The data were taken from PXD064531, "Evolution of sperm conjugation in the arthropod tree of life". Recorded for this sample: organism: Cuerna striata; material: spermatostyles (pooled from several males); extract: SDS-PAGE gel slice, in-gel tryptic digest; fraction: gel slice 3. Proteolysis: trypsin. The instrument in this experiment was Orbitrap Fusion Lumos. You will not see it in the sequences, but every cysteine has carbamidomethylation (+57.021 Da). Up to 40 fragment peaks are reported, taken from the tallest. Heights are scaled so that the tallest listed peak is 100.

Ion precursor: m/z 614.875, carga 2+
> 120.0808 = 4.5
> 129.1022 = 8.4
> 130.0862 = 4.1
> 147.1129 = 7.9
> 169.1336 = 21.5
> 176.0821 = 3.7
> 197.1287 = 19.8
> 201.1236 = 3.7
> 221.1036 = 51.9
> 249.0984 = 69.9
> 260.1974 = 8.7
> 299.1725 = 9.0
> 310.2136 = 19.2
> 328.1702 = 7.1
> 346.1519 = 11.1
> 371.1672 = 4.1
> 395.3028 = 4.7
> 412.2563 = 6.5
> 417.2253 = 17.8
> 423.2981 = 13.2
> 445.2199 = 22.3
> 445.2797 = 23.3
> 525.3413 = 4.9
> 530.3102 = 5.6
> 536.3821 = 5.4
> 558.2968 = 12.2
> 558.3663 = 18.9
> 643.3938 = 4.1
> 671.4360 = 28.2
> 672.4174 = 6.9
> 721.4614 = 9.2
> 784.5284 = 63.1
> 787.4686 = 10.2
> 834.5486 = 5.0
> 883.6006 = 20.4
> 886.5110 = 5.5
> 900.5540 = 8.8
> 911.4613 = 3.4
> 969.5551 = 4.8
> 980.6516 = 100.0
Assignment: (pyro)-QHPVLIIGQLK - 99%
Mods: cyclisation to pyroglutamate on the N-terminus; Theoretical neutral mass: 1227.7339 Da; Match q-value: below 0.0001; From protein: Cytosol aminopeptidase domain-containing protein (g.16068, A0A1B6FD08); Protein positions: 19-29; Measured neutral mass: 1227.735 Da
Interpreted peaks: y1-H2O 129.1022; y1-NH3 130.0862; y1 147.1129; int(PV-CO) 169.1336; int(PV) 197.1287; a2 221.1036; b2 249.0984; y2 260.1974; int(IGQ) 299.1725; int(PVL) 310.2136; b3 346.1519; int(IIGQ) 412.2563; a4 417.2253; int(PVLI) 423.2981; b4 445.2199; y4 445.2797; a5 530.3102; int(PVLII) 536.3821; b5 558.2968; y5 558.3663; y6 671.4360; y7 784.5284; y8 883.6006; b9 969.5551; y9 980.6516